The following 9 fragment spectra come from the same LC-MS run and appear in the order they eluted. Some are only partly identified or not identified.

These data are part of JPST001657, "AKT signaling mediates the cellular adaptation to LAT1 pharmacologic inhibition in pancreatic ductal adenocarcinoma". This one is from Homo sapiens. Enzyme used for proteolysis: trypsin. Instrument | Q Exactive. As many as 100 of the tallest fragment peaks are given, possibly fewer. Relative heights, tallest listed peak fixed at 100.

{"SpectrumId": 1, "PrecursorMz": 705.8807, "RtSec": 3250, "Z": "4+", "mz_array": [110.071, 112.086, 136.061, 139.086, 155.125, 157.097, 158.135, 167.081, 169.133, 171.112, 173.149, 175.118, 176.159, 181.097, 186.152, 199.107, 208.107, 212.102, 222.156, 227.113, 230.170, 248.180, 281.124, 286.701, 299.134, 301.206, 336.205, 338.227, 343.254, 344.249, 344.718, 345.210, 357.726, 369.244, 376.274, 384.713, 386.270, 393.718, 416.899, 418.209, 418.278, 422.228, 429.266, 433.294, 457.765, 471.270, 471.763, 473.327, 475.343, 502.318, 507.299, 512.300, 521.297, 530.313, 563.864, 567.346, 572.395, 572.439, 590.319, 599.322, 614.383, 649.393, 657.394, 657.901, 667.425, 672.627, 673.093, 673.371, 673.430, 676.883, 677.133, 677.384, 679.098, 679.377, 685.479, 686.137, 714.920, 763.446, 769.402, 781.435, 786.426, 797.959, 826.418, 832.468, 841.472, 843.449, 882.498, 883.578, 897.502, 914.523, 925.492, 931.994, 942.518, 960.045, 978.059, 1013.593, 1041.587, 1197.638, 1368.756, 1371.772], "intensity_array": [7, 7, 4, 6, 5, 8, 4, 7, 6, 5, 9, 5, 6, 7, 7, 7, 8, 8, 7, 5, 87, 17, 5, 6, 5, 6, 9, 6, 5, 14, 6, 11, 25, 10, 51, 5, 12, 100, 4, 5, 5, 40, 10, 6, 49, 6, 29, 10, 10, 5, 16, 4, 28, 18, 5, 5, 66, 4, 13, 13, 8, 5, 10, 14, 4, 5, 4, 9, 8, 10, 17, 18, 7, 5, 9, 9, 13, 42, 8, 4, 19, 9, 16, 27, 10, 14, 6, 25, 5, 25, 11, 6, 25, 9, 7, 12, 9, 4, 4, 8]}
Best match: (+229.16)-RPT(+79.97)SN(+0.98)GVVSSPNSTSRPTLPVK(+229.16)
Estimated probability: 70%
Alternative assignments: (+229.16)-RPTSNGVVSS(+79.97)PNSTSRPTLPVK(+229.16) with an M+1 precursor (20%)
Protein: SUZ RNA-binding domain-containing (SZRD1, Q7Z422)
Observed mass: 2819.494 Da
Interpreted peaks (best match):
112.086	immonium R-NH3
230.170	intact tag
281.124	int. SPN-H2O
286.701	y3++
299.134	int. SPN
376.274	y1+
384.713	b5-H3PO4++
386.270	b1+
475.343	y2+
563.864	y8++
572.395	y3+
599.322	b10-H3PO4++
614.383	y9++
657.901	y10++
685.479	y4+
714.920	y11++
763.446	y12++
797.959	y13-H2O++
841.472	y14-H2O++
883.578	y6+
978.059	y17++
1197.638	b10-H3PO4+

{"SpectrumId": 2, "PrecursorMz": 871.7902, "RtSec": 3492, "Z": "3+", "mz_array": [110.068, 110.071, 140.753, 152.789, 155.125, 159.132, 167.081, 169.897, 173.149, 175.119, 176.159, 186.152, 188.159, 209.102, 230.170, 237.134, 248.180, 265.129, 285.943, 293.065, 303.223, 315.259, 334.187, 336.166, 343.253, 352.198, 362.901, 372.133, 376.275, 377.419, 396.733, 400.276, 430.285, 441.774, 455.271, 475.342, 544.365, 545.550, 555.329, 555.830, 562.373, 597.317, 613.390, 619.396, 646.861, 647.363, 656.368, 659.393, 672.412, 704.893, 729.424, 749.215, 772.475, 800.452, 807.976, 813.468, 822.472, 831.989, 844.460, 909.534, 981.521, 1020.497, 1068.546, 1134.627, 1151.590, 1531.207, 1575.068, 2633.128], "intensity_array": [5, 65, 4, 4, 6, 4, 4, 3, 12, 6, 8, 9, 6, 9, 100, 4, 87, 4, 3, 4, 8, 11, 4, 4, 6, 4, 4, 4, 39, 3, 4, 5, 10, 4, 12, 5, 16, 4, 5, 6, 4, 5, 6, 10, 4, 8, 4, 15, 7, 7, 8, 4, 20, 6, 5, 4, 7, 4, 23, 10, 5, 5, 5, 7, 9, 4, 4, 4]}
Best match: (+229.16)-GISATLHVTSNPVHAADS(+79.97)PAK(+229.16) with an M+2 precursor
Estimated probability: 40%
Alternative assignments: (+229.16)-GISATLHVTSN(+0.98)PVHAADS(+79.97)PAK(+229.16) with an M+1 precursor (30%); (+229.16)-GISATLHVTS(+79.97)NPVHAADSPAK(+229.16) with an M+2 precursor (15%)
Protein: Nuclear factor related to kappa-B-binding protein (NFRKB, Q6P4R8)
Observed mass: 2612.349 Da (M+2 peak)
Interpreted peaks (best match):
110.071	immonium H
230.170	intact tag
334.187	int. PVH
352.198	int. TLH
376.275	y1+
400.276	b2+
430.285	y2-NH3+
455.271	b7++
544.365	y3+
555.329	b9++
555.830	b9++ M+1
613.390	y4-H3PO4+
646.861	b11-H2O++
647.363	b11-H2O++ M+1
659.393	b5+
772.475	b6+
909.534	b7+

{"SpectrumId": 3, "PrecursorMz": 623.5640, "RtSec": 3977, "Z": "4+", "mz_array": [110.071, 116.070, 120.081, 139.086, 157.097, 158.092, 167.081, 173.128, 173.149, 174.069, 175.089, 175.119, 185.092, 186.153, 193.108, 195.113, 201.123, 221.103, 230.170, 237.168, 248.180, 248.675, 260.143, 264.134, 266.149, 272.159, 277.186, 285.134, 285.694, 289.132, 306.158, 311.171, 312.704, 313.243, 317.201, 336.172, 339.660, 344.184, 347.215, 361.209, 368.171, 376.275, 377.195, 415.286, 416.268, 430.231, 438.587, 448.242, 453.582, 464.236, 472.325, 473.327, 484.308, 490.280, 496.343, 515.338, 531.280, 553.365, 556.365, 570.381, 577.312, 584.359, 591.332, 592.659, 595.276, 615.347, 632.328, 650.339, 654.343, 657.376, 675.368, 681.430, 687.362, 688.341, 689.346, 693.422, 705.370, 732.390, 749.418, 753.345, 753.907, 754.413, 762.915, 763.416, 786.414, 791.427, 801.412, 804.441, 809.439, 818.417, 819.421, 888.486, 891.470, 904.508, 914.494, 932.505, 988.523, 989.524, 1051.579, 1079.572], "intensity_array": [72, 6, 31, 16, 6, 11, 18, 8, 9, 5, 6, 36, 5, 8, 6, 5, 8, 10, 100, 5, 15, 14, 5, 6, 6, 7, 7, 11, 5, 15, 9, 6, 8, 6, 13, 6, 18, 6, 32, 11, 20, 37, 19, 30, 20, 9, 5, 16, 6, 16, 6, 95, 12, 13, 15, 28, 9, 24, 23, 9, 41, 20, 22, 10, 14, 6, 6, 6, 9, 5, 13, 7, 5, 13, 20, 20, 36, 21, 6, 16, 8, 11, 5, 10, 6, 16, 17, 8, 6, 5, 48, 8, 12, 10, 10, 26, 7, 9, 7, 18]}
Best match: (+229.16)-MSM(+15.99)TGAGK(+229.16)S(+79.97)PPSVQSLAMR with an M+1 precursor
Estimated probability: 75%
Alternative assignments: (+229.16)-MSM(+15.99)T(+79.97)GAGK(+229.16)SPPSVQSLAMR with an M+1 precursor (25%)
The peaks do not settle the modification site.
Protein: Histone-lysine N-methyltransferase EHMT2 (EHMT2, Q96KQ7)
Observed mass: 2490.227 Da (M+1 peak)
Interpreted peaks (best match):
158.092	y1-NH3+
175.119	y1+
230.170	intact tag
272.159	int. SLA
289.132	y2-NH3+
306.158	y2+
344.184	y6-H2O++
361.209	b1+
377.195	y3+
430.231	b2-H2O+
448.242	b2+
490.280	y4+
531.280	b3-CH4SO+
577.312	y5+
595.276	b3+
632.328	b4-CH4SO+
654.343	b9-H3PO4++
687.362	y6-H2O+
688.341	y6-NH3+
689.346	b5-CH4SO+
705.370	y6+
753.345	b5+
804.441	y7+
891.470	y8+
988.523	y9+
989.524	y9+ M+1

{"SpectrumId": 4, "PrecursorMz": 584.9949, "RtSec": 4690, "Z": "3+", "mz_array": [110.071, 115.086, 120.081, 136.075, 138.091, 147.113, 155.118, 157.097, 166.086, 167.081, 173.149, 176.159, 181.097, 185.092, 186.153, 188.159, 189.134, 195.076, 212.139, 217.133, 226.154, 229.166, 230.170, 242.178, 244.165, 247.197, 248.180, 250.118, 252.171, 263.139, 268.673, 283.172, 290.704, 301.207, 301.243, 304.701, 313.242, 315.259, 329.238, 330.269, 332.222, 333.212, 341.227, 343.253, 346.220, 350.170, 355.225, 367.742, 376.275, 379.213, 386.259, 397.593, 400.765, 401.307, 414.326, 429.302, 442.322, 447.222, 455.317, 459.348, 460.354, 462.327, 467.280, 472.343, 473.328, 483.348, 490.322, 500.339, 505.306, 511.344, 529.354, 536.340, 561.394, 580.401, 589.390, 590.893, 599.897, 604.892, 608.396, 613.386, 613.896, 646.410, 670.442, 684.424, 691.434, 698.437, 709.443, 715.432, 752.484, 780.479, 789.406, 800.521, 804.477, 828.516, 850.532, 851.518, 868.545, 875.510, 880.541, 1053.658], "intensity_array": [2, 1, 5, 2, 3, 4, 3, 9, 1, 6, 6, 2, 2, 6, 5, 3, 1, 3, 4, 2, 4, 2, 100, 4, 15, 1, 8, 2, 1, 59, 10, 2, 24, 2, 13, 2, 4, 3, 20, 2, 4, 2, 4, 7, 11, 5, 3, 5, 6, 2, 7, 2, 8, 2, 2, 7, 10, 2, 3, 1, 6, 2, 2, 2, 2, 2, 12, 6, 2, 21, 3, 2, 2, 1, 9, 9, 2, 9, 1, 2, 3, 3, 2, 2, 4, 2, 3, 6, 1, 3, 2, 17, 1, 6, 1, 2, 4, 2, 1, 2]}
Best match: (+229.16)-VLS(+79.97)PTAAK(+229.16)PSPF
Estimated probability: 95%
Formula: C73[13C]8H132N15[15N]2O23P
Protein: Serine/threonine-protein phosphatase 1 regulatory subunit 10 (PPP1R10, Q96QC0)
Observed mass: 1751.963 Da
Specificity: one end was not made by the enzyme
Interpreted peaks:
120.081	immonium F
166.086	y1+
230.170	intact tag
263.139	y2+
301.243	a1+
329.238	b1+
350.170	y3+
414.326	a2+
442.322	b2+
447.222	y4+
500.339	int. AAK(+229.16)
511.344	b3-H3PO4+
604.892	b8-H3PO4++
608.396	b4-H3PO4+
613.386	int. AK(+229.16)PS
698.437	int. PTAAK(+229.16)
709.443	b5-H3PO4+
780.479	b6-H3PO4+
789.406	b5-H2O+
804.477	y5+
851.518	b7-H3PO4+
875.510	y6+

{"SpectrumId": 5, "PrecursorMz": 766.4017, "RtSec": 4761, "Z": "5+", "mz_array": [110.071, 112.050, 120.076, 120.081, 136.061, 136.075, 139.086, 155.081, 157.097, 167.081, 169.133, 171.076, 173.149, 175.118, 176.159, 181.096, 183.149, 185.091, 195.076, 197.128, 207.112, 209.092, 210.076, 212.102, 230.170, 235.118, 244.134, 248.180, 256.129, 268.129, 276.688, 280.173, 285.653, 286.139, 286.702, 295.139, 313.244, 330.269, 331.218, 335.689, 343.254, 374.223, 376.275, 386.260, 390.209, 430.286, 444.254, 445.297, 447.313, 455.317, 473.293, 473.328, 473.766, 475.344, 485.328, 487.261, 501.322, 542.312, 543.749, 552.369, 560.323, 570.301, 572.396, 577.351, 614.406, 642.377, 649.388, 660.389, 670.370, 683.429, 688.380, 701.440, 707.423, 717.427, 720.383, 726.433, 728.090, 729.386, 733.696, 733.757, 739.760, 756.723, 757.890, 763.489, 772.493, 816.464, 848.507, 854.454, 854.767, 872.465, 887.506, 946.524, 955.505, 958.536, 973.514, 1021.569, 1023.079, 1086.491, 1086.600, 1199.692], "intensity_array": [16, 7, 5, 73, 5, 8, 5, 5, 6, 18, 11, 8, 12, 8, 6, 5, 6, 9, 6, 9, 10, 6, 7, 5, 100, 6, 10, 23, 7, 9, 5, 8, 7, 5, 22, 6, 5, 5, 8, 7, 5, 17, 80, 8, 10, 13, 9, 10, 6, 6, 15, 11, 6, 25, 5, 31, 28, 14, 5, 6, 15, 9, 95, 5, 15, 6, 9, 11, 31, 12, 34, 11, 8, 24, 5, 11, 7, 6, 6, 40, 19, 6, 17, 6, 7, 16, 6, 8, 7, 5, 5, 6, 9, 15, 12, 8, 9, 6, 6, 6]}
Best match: (+229.16)-GSVSQPSTPS(+79.97)PPK(+229.16)PTGIFQTSANSSFEPVK(+229.16) with an M+1 precursor
Estimated probability: 50%
Alternative assignments: (+229.16)-GSVSQPSTPS(+79.97)PPK(+229.16)PTGIFQTSAN(+0.98)SSFEPVK(+229.16) (15%)
A deamidated peptide is hard to tell from a heavier isotope of the unmodified one.
Observed mass: 3826.972 Da (M+1 peak)
Interpreted peaks (best match):
120.081	immonium F
230.170	intact tag
256.129	int. PTG
268.129	int. PST-H2O
286.139	int. PST
286.702	y3++
374.223	b2+
376.275	y1+
445.297	a3+
473.293	b3+
475.344	y2+
542.312	b4-H2O+
552.369	int. PPK(+229.16)
560.323	b4+
572.396	y3+
660.389	a5+
670.370	b5-H2O+
683.429	y4-H2O+
688.380	b5+
701.440	y4+
848.507	y5+
854.454	b7-H2O+
872.465	b7+
955.505	b8-H2O+
973.514	b8+

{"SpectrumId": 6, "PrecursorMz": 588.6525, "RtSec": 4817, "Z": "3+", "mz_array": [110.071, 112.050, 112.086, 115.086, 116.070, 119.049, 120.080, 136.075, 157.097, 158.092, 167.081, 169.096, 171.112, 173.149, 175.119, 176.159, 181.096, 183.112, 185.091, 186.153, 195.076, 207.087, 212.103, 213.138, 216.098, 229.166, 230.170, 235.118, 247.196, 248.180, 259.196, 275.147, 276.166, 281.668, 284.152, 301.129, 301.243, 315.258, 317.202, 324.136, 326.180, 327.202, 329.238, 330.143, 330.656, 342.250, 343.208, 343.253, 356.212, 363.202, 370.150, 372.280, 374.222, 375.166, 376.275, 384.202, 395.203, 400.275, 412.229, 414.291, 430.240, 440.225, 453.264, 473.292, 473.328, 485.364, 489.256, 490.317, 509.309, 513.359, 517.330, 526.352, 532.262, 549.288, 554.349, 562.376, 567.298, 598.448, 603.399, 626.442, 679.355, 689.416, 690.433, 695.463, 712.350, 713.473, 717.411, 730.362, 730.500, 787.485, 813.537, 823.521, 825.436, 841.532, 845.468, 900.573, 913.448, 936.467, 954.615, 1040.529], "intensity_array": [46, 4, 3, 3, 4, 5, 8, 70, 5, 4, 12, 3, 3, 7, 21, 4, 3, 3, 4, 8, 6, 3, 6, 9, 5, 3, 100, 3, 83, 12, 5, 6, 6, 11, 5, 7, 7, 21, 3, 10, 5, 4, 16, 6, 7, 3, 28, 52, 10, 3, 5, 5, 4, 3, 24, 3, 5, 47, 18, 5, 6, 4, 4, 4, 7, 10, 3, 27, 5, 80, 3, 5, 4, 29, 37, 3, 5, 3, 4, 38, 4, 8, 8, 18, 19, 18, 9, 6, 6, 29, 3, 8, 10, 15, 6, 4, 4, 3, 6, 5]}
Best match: (+229.16)-VALLSQLYHS(+79.97)PAR
Estimated probability: 99%
Formula: C74[13C]4H128N20[15N]O23P
Protein: ELAV-like protein 1 (ELAVL1, Q15717)
Observed mass: 1762.936 Da
Specificity: one end was not made by the enzyme
Interpreted peaks:
110.071	immonium H
112.086	immonium R-NH3
136.075	immonium Y
158.092	y1-NH3+
169.096	int. PA
175.119	y1+
216.098	int. SQ
230.170	intact tag
275.147	y5-H3PO4++
301.129	int. YH
301.243	a1+
324.136	y5++
326.180	y3-NH3+
329.238	b1+
343.208	y3+
372.280	a2+
400.275	b2+
412.229	y4-H3PO4+
485.364	a3+
513.359	b3+
549.288	y5-H3PO4+
598.448	a4+
626.442	b4+
695.463	b5-H2O+
712.350	y6-H3PO4+
713.473	b5+
813.537	a6+
823.521	b6-H2O+
825.436	y7-H3PO4+
841.532	b6+
954.615	b7+
1040.529	y9-H3PO4+

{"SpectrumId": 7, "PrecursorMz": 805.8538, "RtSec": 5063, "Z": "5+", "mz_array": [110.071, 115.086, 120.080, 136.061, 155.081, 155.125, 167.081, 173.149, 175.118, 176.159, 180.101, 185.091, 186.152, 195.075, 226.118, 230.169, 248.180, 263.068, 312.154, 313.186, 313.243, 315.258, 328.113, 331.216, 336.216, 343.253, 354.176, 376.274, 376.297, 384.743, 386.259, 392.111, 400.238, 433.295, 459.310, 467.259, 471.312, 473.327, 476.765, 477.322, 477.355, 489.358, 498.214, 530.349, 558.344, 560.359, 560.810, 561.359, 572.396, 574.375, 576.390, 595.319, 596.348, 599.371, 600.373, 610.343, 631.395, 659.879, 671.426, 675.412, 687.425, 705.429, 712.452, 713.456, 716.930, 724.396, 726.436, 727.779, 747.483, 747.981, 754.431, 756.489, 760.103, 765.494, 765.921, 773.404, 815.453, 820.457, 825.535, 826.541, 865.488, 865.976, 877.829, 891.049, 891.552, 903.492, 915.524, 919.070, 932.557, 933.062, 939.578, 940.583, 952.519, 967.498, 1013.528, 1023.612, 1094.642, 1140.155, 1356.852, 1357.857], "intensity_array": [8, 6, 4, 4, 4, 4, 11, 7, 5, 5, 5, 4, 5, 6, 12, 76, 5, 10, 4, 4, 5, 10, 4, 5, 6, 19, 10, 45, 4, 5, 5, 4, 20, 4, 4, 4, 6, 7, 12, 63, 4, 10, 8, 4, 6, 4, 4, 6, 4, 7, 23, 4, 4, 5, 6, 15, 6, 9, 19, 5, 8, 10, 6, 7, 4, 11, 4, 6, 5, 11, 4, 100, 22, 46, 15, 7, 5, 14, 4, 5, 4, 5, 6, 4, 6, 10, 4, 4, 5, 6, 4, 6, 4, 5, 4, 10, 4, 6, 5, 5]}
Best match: (+229.16)-TS(+79.97)PK(+229.16)PAVVETVTTAK(+229.16)PQQIQALM(+15.99)DEVTK(+229.16) with an M+2 precursor
Estimated probability: 90%
Formula: C163[13C]16H305N38[15N]4O56PS
Protein: Methionine--tRNA ligase, cytoplasmic (MARS1, P56192)
Observed mass: 4024.233 Da (M+2 peak)
Interpreted peaks:
230.169	intact tag
313.186	int. IQA
331.216	b1+
354.176	int. PQQ
376.274	y1+
392.111	int. M(+15.99)DE
400.238	b2-H3PO4+
459.310	y2-H2O+
467.259	int. PQQI
476.765	b4++
477.322	y2+
498.214	b2+
530.349	int. TAK(+229.16)
560.810	b6++
561.359	b7-H3PO4++
576.390	y3+
595.319	int. PQQIQ
610.343	b7++
631.395	int. TTAK(+229.16)
659.879	b8++
675.412	b9-H3PO4++
687.425	y4-H2O+
705.429	y4+
724.396	b9++
760.103	b15+++
765.921	b10-H2O++
815.453	b11-H2O++
820.457	y5+
865.976	b12-H2O++
877.829	b18+++
903.492	y6-CH4SO+
915.524	b19+++
952.519	b4+
967.498	y6+

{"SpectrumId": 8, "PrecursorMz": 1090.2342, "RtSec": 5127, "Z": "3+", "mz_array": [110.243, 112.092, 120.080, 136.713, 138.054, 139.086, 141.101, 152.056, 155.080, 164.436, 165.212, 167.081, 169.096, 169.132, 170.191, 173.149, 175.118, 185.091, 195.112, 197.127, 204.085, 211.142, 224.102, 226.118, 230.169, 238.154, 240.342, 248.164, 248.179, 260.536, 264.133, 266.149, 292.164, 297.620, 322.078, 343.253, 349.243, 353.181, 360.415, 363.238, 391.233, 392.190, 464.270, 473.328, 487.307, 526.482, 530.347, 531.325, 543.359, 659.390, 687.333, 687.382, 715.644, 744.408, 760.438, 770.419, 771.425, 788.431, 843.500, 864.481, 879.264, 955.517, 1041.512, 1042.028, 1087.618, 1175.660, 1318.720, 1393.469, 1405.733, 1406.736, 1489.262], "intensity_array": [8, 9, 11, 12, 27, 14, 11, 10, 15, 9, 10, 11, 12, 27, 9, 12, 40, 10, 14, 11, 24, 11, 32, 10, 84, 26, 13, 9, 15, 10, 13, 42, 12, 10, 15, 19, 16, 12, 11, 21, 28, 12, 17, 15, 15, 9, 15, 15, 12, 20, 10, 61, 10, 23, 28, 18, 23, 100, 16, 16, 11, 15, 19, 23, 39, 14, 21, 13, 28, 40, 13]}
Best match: (+229.16)-LGSAETPPPVPAPGS(+79.97)PVSGSSPFATQVGVIR
Estimated probability: 80%
Alternative assignments: (+229.16)-LGSAET(+79.97)PPPVPAPGSPVSGSSPFATQVGVIR (10%)
The peaks do not settle the modification site.
Protein: Transcription intermediary factor 1-alpha (TRIM24, O15164)
Observed mass: 3267.681 Da
Interpreted peaks (best match):
120.080	immonium F
175.118	y1+
226.118	int. APG
230.169	intact tag
266.149	int. PAP
292.164	int. PPP
322.078	int. PGS(+79.97)
343.253	b1+
391.233	int. PPPV
487.307	b3+
543.359	y5+
659.390	a5+
687.382	b5+
760.438	a6+
770.419	b6-H2O+
788.431	b6+
843.500	y8+
1087.618	y10+
1405.733	y14+
1406.736	y14+ M+1

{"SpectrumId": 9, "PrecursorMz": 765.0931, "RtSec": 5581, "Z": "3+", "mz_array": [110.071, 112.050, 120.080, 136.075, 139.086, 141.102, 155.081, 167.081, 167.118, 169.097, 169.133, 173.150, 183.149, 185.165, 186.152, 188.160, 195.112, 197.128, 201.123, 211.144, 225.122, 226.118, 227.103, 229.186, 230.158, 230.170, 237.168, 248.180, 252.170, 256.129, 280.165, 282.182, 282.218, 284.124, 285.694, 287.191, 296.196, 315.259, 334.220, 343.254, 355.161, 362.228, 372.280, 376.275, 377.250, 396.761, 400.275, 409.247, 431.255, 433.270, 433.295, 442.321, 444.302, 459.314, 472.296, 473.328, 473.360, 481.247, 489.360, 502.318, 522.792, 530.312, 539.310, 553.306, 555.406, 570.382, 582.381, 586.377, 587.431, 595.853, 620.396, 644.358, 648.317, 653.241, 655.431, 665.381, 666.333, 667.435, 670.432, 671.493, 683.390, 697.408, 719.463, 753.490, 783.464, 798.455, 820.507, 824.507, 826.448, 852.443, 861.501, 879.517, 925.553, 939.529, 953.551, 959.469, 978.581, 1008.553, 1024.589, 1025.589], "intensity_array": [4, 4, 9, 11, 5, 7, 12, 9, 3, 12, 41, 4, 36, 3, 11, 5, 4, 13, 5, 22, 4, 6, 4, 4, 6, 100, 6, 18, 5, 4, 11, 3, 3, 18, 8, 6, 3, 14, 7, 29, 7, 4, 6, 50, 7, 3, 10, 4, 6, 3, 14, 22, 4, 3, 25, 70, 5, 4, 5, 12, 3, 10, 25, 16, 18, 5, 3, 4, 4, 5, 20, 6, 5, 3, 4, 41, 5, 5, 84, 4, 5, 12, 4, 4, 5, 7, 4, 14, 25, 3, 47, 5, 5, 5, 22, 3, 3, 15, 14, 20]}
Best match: (+229.16)-LVLDPGEAPLVPVYS(+79.97)GK(+229.16) with an M+1 precursor
Estimated probability: 95%
Formula: C98[13C]8H173N20[15N]2O31P
Protein: NFATC2-interacting protein (NFATC2IP, Q8NCF5)
Observed mass: 2292.257 Da (M+1 peak)
Interpreted peaks:
136.075	immonium Y
230.170	intact tag
282.182	int. APL
284.124	int. PGE
296.196	int. VPV
315.259	a1+
343.254	b1+
355.161	int. PGEA
376.275	y1+
431.255	y6-H3PO4++
433.295	y2+
442.321	b2+
502.318	y3-H3PO4+
555.406	b3+
665.381	y4-H3PO4+
670.432	b4+
824.507	b6+
861.501	y6-H3PO4+
925.553	a7+
953.551	b7+
1024.589	b8+
1025.589	b8+ M+1